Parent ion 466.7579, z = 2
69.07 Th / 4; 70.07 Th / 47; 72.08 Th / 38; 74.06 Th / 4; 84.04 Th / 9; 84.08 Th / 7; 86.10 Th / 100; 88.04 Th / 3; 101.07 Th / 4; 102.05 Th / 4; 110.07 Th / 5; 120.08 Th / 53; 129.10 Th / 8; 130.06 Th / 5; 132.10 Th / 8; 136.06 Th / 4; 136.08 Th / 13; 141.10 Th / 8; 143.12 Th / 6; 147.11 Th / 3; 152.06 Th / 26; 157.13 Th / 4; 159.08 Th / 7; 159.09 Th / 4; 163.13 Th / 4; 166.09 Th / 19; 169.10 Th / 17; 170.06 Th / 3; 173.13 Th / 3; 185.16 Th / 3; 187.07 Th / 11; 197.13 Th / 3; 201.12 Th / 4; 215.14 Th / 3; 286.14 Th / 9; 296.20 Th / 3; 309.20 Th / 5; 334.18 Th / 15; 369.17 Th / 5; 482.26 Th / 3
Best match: unknown
Observed mass: 931.501 Da

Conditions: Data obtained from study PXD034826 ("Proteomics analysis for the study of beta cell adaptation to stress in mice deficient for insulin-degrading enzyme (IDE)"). The sample was obtained from Mus musculus. The peptides result from digestion with trypsin. Spectra from timsTOF. Multiply charged fragments may be listed at their singly charged m/z, since the data were charge-deconvoluted.